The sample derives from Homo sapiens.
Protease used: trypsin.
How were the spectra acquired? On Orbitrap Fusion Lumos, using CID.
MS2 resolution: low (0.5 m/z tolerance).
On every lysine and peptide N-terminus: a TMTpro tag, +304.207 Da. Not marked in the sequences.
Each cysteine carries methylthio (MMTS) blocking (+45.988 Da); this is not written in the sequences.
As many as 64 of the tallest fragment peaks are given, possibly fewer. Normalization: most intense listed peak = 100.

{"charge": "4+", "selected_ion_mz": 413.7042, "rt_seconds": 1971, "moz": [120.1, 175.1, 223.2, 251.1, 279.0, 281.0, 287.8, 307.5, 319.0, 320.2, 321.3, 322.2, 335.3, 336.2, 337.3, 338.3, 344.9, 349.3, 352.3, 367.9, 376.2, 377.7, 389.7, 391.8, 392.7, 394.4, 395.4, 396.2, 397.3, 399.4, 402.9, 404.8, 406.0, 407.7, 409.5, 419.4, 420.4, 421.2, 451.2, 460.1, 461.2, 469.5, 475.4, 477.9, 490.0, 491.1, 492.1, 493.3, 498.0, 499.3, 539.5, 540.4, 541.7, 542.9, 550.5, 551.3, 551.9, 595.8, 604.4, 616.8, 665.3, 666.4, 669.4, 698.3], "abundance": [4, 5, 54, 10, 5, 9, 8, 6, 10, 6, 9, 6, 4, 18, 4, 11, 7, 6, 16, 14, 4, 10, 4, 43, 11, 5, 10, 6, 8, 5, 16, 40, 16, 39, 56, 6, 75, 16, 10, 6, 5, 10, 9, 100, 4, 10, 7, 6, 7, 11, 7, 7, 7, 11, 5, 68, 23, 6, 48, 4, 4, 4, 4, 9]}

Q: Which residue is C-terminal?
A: The residue is arginine (R).

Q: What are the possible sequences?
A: DMFNHEENRR [firm]

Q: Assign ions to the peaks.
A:
mz,ion
120.1,F immonium
175.1,y1
223.2,y3 2+
281.0,y6 3+
319.0,y7 3+
352.3,y5 2+
367.9,y8 3+
409.5,prec-H2O 4+
420.4,b1
421.2,b1 iso1
475.4,b5 2+
477.9,y7 2+
551.3,b2 or y8 2+
604.4,b7 2+
616.8,y9 2+
698.3,b3